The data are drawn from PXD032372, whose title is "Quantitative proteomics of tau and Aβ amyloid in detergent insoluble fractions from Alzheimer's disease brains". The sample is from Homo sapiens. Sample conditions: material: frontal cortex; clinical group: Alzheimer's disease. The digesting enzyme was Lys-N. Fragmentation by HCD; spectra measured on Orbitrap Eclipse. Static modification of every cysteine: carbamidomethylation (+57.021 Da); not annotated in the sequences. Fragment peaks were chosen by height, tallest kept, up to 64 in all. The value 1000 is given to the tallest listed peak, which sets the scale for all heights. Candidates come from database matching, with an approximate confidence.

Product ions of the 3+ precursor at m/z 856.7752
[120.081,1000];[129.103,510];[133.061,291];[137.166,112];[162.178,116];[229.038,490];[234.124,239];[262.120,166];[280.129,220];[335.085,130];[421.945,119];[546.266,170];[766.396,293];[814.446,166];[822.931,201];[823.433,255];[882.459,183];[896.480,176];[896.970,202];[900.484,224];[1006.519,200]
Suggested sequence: KQKVEGTEPTTAFNLFVGNLNFN 0.90
Monoisotopic mass: 2567.3020 Da
Precursor error: +0.7 ppm
Bond coverage: 6 of 22
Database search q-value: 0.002
Protein match: Nucleolin (NCL, P19338)
Residues the ladder does not order: K1-E8, P9-N14, V17-N21
Assigned peaks:
ion	m/z
b(2)-H2O²⁺	120.081
y(1)	133.061
y(2)-H2O	262.120
y(2)	280.129
b(14)²⁺	766.396
b(15)²⁺	822.931
b(15)²⁺ M+1	823.433
b(8)-H2O	882.459
b(16)²⁺	896.480
b(8)	900.484